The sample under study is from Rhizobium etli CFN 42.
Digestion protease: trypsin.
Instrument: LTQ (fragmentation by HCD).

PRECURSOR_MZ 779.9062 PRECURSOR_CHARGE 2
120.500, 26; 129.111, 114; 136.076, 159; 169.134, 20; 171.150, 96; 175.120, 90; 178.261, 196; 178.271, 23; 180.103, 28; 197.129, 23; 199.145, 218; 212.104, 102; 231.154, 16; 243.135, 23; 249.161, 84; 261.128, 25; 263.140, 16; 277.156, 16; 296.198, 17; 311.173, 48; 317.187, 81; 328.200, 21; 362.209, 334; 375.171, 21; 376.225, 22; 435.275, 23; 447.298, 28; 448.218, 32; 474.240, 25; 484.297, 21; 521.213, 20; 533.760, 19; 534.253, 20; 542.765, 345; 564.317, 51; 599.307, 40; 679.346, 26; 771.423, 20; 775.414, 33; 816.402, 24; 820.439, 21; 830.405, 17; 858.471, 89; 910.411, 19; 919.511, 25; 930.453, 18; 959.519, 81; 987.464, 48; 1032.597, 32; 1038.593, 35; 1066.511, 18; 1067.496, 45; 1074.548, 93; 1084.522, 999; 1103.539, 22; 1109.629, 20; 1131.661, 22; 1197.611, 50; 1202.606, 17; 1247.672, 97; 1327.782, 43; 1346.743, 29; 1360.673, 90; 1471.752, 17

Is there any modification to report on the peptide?
No modifications to list.

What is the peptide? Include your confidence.
VVYIPGNHDEFLR - 99%

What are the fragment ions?
136.076 (imm. Y) | 171.150 (a2) | 175.120 (y1) | 199.145 (b2) | 249.161 (internal YI-CO) | 263.140 (internal VY) | 277.156 (internal YI) | 362.209 (b3) | 376.225 (internal VYI) | 435.275 (y3) | 521.213 (internal PGNHD) | 533.760 (y9-H2O++) | 534.253 (y9-NH3++) | 542.765 (y9++) | 564.317 (y4) | 599.307 (y10++) | 679.346 (y5) | 816.402 (y6) | 930.453 (y7) | 987.464 (y8) | 1066.511 (y9-H2O) | 1067.496 (y9-NH3) | 1084.522 (y9) | 1197.611 (y10) | 1360.673 (y11)

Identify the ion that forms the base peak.
m/z 1084.522 represents y9, namely the last 9 residues (PGNHDEFLR), charge 1+.